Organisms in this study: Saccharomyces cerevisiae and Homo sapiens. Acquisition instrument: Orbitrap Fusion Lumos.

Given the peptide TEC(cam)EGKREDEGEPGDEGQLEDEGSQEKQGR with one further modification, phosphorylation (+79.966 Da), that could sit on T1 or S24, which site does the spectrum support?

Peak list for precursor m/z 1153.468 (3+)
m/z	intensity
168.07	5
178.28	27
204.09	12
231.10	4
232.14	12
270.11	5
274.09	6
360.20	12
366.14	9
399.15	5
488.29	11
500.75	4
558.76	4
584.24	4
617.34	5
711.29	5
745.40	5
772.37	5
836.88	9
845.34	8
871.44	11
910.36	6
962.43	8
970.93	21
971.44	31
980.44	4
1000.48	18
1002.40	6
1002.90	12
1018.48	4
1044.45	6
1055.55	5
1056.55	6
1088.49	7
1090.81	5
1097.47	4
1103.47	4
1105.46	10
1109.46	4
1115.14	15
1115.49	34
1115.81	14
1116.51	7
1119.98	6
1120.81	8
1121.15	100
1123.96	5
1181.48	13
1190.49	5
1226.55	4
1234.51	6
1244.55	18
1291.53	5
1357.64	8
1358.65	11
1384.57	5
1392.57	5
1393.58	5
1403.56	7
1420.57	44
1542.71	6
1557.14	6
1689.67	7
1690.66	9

The ion evidence from b15^2 at 845.34, b9 at 1105.46 and b12 at 1420.57 matches a modified S24 and not a modification on T1. So it is S24: TEC(cam)EGKREDEGEPGDEGQLEDEGS(ph)QEKQGR.

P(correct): 0.99
Annotation: 231.10 is b2, 232.14 is y2, 270.11 is internal PGD, 360.20 is y3, 399.15 is internal EPGD, 488.29 is y4, 500.75 is y9-H3PO4^2, 584.24 is internal PGDEGQ, 617.34 is y5, 745.40 is y6, 845.34 is b15^2, 871.44 is y8-H3PO4, 970.93 is y18-H3PO4^2, 971.44 is y18-H3PO4^2+i, 1000.48 is y9-H3PO4, 1002.40 is b18^2, 1002.90 is b18^2+i, 1105.46 is b9, 1120.81 is precursor-H3PO4^3, 1234.51 is b10, 1244.55 is y11-H3PO4, 1291.53 is b11, 1357.64 is y12-H3PO4, 1358.65 is y12-H3PO4+i, 1392.57 is a12, 1393.58 is a12+i, 1420.57 is b12, 1542.71 is y14-H3PO4, 1689.67 is b15, 1690.66 is b15+i